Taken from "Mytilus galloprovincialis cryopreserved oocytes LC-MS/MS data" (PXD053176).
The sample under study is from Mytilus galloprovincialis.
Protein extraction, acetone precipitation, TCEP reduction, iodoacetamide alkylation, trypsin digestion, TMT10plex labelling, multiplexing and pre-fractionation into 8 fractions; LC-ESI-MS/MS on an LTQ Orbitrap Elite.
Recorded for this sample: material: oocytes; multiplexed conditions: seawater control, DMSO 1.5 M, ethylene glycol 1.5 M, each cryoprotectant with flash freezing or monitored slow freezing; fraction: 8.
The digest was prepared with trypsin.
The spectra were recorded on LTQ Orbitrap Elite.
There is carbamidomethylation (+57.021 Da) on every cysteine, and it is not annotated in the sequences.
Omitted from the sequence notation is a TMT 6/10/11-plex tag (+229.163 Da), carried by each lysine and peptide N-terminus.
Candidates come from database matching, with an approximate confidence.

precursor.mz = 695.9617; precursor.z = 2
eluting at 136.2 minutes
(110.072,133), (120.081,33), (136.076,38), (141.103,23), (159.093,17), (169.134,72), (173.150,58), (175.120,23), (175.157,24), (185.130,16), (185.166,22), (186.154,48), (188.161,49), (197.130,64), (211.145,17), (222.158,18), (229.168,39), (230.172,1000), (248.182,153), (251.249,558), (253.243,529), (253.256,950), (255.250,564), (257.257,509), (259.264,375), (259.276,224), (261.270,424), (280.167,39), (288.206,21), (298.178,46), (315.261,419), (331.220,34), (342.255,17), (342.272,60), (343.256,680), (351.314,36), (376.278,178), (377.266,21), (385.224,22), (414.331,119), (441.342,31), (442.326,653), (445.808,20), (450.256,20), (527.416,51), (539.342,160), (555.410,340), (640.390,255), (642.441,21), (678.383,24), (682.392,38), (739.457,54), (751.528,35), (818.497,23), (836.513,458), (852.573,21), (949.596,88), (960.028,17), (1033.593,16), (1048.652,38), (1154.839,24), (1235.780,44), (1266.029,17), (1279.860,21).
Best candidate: IVLPVTYK
Chance of being right: 99%
Modifications: only the fixed ones | Precursor error: +6.3 ppm | Cleavages seen: 7 of 7 | Protein: Transglutaminase 1 (MGAL_10B086924, A0A8B6DMF7) | Residues: 136-143 | Measured neutral mass: 1389.909 Da | Residues whose order the peaks leave open: none
Matched peaks:
(110.072,133) = ?, (120.081,33) = ?, (136.076,38) = immonium Y, (141.103,23) = ?, (159.093,17) = ?, (169.134,72) = ?, (173.150,58) = ?, (175.120,23) = ?, (175.157,24) = ?, (185.130,16) = ?, (185.166,22) = ?, (186.154,48) = ?, (188.161,49) = ?, (197.130,64) = ?, (211.145,17) = ?, (222.158,18) = ?, (229.168,39) = ?, (230.172,1000) = intact tag, (248.182,153) = ?, (251.249,558) = ?, (253.243,529) = ?, (253.256,950) = ?, (255.250,564) = ?, (257.257,509) = ?, (259.264,375) = ?, (259.276,224) = ?, (261.270,424) = ?, (280.167,39) = int(PVT-H2O), (288.206,21) = ?, (298.178,46) = int(PVT), (315.261,419) = a1, (331.220,34) = ?, (342.255,17) = ?, (342.272,60) = ?, (343.256,680) = b1, (351.314,36) = ?, (376.278,178) = y1, (377.266,21) = ?, (385.224,22) = ?, (414.331,119) = a2, (441.342,31) = ?, (442.326,653) = b2, (445.808,20) = ?, (450.256,20) = ?, (527.416,51) = a3, (539.342,160) = y2, (555.410,340) = b3, (640.390,255) = y3, (642.441,21) = ?, (678.383,24) = ?, (682.392,38) = ?, (739.457,54) = y4, (751.528,35) = b5, (818.497,23) = y5-H2O, (836.513,458) = y5, (852.573,21) = b6, (949.596,88) = y6, (960.028,17) = ?, (1033.593,16) = ?, (1048.652,38) = ?, (1154.839,24) = ?, (1235.780,44) = ?, (1266.029,17) = ?, (1279.860,21) = ?.